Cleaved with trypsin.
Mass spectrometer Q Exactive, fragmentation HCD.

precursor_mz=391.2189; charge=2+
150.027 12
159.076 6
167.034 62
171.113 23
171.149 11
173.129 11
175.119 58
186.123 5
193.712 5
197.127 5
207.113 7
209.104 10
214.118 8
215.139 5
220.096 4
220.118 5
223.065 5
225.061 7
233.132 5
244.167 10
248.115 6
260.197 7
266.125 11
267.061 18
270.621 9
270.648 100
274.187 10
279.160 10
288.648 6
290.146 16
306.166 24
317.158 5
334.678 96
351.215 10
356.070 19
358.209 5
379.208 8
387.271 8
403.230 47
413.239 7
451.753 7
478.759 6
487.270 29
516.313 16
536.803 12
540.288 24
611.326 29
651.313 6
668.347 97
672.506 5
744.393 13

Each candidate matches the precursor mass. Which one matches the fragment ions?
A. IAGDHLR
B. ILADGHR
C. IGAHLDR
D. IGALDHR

IGAHLDR, labeled C. Matched b and y ions per candidate: 5 for A, 4 for B, 11 for C and 8 for D.

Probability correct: 99%
Labelled peaks: y1 +R at 175.119 | y2 +D at 290.146 | y3 +L at 403.230 | y4 +H at 540.288 | y4++ at 270.648 | y5 +A at 611.326 | y5++ at 306.166 | y6 +G at 668.347 | y6++ at 334.678 | b2 +IG at 171.113 | b4 +AH at 379.208 | a4 at 351.215 | int(AH) at 209.104 | int(GAH) at 266.125